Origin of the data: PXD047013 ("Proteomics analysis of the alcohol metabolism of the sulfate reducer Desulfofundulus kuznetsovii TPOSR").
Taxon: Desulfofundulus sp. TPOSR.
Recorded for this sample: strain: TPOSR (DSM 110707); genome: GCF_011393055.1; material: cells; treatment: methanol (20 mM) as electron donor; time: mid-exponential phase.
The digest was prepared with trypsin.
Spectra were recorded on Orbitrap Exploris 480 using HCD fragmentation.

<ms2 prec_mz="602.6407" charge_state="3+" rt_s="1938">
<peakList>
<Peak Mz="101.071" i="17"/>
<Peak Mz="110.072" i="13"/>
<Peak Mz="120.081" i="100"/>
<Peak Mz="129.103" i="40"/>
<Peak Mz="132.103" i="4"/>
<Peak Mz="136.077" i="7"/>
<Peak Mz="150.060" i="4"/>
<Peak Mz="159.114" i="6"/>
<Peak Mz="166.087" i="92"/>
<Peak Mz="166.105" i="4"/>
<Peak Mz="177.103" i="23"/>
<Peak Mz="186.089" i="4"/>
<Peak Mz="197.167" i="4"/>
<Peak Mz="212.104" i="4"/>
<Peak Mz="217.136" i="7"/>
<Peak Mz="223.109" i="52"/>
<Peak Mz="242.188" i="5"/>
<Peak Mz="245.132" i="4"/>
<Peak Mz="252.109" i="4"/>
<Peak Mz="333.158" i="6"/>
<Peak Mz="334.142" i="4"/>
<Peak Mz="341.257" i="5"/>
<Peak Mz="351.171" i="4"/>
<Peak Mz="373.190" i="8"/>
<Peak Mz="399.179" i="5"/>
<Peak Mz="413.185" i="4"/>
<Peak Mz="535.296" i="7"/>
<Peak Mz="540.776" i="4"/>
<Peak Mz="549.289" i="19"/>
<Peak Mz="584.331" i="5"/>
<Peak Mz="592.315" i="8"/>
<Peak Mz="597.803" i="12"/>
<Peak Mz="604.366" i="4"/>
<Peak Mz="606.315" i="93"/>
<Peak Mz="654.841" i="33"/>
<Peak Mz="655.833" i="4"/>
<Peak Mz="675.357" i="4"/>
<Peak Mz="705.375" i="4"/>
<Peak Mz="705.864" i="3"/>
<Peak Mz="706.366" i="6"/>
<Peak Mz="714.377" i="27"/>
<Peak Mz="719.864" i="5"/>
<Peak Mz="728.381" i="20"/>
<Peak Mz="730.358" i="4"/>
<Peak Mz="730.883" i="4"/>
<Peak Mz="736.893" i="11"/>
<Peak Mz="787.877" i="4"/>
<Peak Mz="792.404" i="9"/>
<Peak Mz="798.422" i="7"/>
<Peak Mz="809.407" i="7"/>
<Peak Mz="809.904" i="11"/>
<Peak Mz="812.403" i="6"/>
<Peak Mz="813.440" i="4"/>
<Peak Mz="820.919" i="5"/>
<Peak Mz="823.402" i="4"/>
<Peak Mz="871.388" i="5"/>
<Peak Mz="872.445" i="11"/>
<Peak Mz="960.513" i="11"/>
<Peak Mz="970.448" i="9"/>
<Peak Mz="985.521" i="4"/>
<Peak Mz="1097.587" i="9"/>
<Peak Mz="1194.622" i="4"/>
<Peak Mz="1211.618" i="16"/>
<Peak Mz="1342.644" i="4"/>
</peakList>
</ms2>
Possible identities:
* KIVNETQFHNPFQGF: very high
Formula: C84H120N22O23; Error: +5.9 ppm; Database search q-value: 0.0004; Protein: Galactose-1-phosphate uridylyltransferase (SAMN02745219_00899, A0A1M6DGM1); Observed mass: 1804.900 Da
Peak labels:
120.081: imm. F
606.315: b_10^2
166.087: y_1
223.109: y_2
654.841: b_11^2
728.381: b_12^2
549.289: b_9^2
101.071: imm. Q
1211.618: b_10
110.072: imm. H
597.803: b_10-17^2
960.513: b_8
792.404: b_13^2
1097.587: b_9
373.190: internal PFQ
217.136: internal PF-28
333.158: y_3-18
812.403: b_14-17^2
719.864: b_12-17^2
820.919: b_14^2
341.257: b_3
584.331: b_5
242.188: b_2
399.179: internal FHN
245.132: internal PF
813.440: b_7
351.171: y_3
252.109: internal HN
334.142: y_3-17
212.104: internal NP
540.776: b_9-17^2
186.089: internal QG